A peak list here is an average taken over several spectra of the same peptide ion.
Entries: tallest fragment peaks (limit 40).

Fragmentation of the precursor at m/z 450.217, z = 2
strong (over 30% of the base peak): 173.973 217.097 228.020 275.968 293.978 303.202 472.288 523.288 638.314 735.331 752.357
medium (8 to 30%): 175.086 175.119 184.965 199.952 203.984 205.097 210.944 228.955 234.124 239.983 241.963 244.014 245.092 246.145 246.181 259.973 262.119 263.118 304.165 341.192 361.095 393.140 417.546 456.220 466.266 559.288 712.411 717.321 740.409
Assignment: FNDGYGVK
Certainty: 99%
Lower-ranked matches: n/a
Calculated mass: 898.4185 Da | Backbone bonds with an ion: 6 of 7 | Order not fixed by the main ion series: V7-K8
Fragment assignments:
| m/z | ion |
|---|---|
| 234.124 | a2 |
| 245.092 | b2-NH3 |
| 246.181 | y2 |
| 262.119 | b2 |
| 303.202 | y3 |
| 393.140 | internal DGYG |
| 466.266 | y4 |
| 523.288 | y5 |
| 638.314 | y6 |
| 752.357 | y7 |

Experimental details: Biological source: Escherichia coli. The peptide ions were fragmented by HCD.